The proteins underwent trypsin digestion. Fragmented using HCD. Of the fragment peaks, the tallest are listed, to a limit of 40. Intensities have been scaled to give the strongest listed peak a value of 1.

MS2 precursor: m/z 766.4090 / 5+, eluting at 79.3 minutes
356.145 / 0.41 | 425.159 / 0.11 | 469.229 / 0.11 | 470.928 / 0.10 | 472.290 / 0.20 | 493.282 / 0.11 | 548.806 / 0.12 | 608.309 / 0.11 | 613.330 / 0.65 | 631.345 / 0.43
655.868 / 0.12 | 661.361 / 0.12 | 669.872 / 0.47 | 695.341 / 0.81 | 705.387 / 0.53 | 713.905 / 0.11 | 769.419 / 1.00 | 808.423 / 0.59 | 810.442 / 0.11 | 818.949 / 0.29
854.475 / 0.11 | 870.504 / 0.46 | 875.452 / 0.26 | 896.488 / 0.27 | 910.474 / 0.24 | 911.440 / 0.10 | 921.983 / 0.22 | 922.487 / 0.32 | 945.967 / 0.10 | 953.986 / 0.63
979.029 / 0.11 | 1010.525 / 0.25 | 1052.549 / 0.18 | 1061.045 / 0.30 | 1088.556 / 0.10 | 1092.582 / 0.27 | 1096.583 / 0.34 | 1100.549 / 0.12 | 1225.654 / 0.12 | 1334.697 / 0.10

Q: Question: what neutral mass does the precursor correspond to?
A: 3827.009 Da, i.e. (m/z − 1.00728) × 5.

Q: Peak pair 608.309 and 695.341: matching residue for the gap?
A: Peak-to-peak difference 87.032; matches serine (S), residue mass 87.032.

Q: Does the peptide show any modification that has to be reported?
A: Yes. Modification entry: oxidation on M34.

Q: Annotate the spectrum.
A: y4 = 493.282 | y5 = 608.309 | y6 = 695.341 | y7 = 808.423 | y10 = 1092.582 | y12 = 1334.697 | y17^2+ = 910.474 | y18^2+ = 953.986 | y19^2+ = 1010.525 | y20^2+ = 1061.045 | b4 = 472.290 | b8 = 870.504 | b10 = 1096.583 | b10^2+ = 548.806 | b11 = 1225.654 | b11^2+ = 613.330 | b12^2+ = 669.872 | b13^2+ = 705.387 | b14^2+ = 769.419 | b15^2+ = 818.949 | b16^2+ = 854.475 | y6-CH4SO = 631.345 | y18-CH4SO^2+ = 921.983 | y20-NH3^2+ = 1052.549 | b12-NH3^2+ = 661.361 | b15-NH3^2+ = 810.442 | b17-NH3^2+ = 896.488 | int PEE = 356.145 | int PEEI = 469.229 | y18-CH4SO^2+ 13C = 922.487

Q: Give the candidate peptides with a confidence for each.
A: KQSKPVTTPEEIAQVATISANGDKEIGNIISDAM(ox)KK
Est. probability: 99%

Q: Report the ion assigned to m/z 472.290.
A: The annotation at m/z 472.290 is b4, which stands for the first 4 residues (KQSK), charge 1+.

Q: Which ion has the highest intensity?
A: That's b14^2+ at m/z 769.419, in other words the first 14 residues (KQSKPVTTPEEIAQ), charge 2+.